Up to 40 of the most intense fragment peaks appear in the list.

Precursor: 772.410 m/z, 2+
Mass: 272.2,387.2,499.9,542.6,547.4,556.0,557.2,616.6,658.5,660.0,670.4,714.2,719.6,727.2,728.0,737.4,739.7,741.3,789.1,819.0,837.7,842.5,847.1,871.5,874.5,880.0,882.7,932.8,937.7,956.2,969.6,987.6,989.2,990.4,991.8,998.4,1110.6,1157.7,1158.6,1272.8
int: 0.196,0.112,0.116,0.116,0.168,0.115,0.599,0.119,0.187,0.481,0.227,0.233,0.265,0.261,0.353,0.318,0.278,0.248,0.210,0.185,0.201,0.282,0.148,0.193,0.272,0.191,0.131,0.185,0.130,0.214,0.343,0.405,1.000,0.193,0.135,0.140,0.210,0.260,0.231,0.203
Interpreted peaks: y2 at 272.2, y3 at 387.2, a5 at 547.4, y6 at 670.4, b8 at 874.5, y9 at 969.6, b9 at 987.6, b11 at 1157.7, b11 isotope at 1158.6, b12 at 1272.8
Candidate peptides:
1. (ac)-ANTFVAEVLGLDPR (prob. 0.45)
Measured neutral mass: 1542.805 Da

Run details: Material from Arabidopsis thaliana was analysed. Proteins were proteolysed with trypsin. These spectra were measured on LTQ Orbitrap Velos. Fragment m/z values are accurate only to about 0.5.